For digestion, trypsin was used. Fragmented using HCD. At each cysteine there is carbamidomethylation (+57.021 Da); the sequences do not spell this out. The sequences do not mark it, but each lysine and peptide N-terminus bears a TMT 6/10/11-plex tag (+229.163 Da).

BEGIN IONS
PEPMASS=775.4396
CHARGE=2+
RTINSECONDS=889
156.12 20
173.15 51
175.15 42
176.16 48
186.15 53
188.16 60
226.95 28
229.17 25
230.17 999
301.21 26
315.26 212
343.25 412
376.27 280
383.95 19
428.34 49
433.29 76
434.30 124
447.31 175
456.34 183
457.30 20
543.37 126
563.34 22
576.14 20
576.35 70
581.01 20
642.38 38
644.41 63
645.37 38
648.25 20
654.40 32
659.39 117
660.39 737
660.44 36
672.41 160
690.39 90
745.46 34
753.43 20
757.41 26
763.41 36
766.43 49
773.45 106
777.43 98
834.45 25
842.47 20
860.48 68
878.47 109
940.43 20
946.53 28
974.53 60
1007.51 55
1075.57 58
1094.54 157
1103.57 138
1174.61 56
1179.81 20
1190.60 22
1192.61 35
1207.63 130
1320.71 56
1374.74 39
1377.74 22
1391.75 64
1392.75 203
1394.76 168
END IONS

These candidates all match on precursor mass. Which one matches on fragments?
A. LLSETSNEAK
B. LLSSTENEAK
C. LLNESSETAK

Best fit: A
b and y ions that find a matching peak: 18 for A, 14 for B and 8 for C.

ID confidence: 0.99
Peaks accounted for: tag ion at 230.17 | a1+ at 315.26 | b1+ at 343.25 | y1+ at 376.27 | a2+ at 428.34 | y2+ at 447.31 | b2+ at 456.34 | b3+ at 543.37 | y3+ at 576.35 | a4+ at 644.41 | b4-H2O+ at 654.40 | b4+ at 672.41 | y4+ at 690.39 | a5+ at 745.46 | precursor-H2O++ at 766.43 | b5+ at 773.45 | y5+ at 777.43 | b6-H2O+ at 842.47 | b6+ at 860.48 | y6+ at 878.47 | a7+ at 946.53 | b7+ at 974.53 | y7+ at 1007.51 | a8+ at 1075.57 | y8+ at 1094.54 | b8+ at 1103.57 | b9+ at 1174.61 | y9-NH3+ at 1190.60 | y9+ at 1207.63